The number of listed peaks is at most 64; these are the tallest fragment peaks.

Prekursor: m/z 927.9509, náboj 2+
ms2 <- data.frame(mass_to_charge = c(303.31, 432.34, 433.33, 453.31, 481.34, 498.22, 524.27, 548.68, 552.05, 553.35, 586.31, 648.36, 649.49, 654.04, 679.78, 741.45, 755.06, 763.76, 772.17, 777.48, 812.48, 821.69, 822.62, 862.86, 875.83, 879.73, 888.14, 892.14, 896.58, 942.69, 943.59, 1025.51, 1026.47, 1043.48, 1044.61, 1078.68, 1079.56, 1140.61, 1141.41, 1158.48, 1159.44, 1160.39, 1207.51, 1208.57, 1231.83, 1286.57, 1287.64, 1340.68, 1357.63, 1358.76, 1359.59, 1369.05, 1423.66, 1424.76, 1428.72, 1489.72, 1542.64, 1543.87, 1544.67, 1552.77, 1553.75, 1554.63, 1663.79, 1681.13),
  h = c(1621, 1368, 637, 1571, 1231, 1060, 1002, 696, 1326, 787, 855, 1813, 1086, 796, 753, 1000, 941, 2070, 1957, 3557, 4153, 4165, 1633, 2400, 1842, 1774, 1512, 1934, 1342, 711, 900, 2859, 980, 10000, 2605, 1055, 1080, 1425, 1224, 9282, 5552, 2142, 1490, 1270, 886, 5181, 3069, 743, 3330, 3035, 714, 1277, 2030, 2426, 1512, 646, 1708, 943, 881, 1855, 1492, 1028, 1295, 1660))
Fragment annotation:
303.31: y2+
432.34: y3+
648.36: y5+
777.48: y6+
1043.48: y8+
1158.48: y9+
1286.57: y10+
1357.63: y11+
679.78: y11++
1428.72: y12+
1542.64: y13+
772.17: y13++
821.69: y14++
498.22: b6+
812.48: b9+
1078.68: b11+
1207.51: b12+
1423.66: b14+
1552.77: b15+
1025.51: y8-H2O+
1140.61: y9-H2O+
1340.68: y11-NH3+
481.34: b6-NH3+
1663.79: b16-NH3+
1044.61: y8+ iso1
1141.41: y9-H2O+ iso1
1159.44: y9+ iso1
1208.57: b12+ iso1
1287.64: y10+ iso1
1358.76: y11+ iso1
1553.75: b15+ iso1
Shortlist:
- GGVVNAAKDEHETDEKR: 99%
Calculated monoisotopic mass: 1853.8868 Da
Explained intensity: 67%
Cleavages seen: 11 of 16
Species: Mus musculus
Neutral mass: 1853.887 Da
Order not fixed by the main ion series: G1-V3, E10-H11, T13-D14, K16-R17

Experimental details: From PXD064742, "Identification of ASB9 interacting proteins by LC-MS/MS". Source organism: Mus musculus. Testis lysate immunoprecipitated with anti-ASB9 antibody on Dynabeads A; SDS elution, SDS-PAGE, in-gel reduction, alkylation and tryptic digestion; C18 StageTip cleanup; LTQ Orbitrap Velos with CID ion-trap MS/MS; MaxQuant peak lists. Experimental condition: material: testis lysate; treatment: immunoprecipitation with anti-ASB9 antibody; extract: ASB9 immunoprecipitate, in-gel digest. The peptides come from proteins digested with trypsin. The instrument in this experiment was LTQ Orbitrap Velos. Fragment m/z values are accurate only to about 0.5.